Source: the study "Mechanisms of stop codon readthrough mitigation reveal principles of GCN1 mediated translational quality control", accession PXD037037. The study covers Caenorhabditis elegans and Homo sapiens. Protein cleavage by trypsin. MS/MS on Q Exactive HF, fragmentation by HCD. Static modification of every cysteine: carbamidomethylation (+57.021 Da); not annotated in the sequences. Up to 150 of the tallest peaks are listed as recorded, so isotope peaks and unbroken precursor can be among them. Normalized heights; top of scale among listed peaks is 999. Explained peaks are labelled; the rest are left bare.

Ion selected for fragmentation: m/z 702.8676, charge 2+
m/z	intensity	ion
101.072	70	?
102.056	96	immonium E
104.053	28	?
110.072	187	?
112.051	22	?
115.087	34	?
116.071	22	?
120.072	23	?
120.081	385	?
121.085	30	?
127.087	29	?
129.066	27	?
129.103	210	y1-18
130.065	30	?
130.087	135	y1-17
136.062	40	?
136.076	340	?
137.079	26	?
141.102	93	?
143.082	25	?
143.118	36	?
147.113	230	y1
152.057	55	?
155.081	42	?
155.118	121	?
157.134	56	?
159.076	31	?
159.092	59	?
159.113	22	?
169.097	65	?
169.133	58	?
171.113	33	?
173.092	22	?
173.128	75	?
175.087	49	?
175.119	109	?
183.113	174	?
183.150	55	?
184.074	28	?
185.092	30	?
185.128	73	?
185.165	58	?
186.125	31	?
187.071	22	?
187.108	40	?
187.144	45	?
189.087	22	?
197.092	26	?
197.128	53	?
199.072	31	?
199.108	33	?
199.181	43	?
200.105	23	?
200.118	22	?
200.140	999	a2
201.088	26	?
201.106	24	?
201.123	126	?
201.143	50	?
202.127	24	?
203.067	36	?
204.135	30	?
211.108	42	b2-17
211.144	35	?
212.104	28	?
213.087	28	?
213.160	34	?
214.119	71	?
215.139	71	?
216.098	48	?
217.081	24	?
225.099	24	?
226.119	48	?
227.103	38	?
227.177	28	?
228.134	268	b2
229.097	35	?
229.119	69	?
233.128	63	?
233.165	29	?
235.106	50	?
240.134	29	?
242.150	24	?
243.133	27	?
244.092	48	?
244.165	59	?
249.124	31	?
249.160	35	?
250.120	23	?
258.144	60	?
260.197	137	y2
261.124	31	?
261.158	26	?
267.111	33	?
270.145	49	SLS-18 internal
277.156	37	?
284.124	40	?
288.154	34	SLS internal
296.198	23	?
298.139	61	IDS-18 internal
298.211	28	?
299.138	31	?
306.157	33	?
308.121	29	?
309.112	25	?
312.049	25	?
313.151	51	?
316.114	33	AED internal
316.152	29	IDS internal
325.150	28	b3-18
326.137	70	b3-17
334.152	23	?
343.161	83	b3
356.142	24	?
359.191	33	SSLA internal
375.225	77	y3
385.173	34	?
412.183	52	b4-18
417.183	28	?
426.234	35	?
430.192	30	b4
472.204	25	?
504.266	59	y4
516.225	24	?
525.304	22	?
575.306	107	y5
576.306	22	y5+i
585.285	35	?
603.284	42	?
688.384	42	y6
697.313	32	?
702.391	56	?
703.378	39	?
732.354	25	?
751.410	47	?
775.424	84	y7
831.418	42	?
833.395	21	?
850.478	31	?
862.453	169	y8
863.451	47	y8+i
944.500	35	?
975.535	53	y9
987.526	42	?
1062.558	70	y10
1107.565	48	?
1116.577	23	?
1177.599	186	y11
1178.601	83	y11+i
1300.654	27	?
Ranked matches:
1. NIDSLSSLAEDLK (prob. 99%)
Modified residues: none; Formula: C59H101N15O24; Bonds covered: 11 of 12; Source protein: WSN domain-containing protein (moa-1, C3JXD8); Organism: Caenorhabditis elegans; Order taken from the database: N1-I2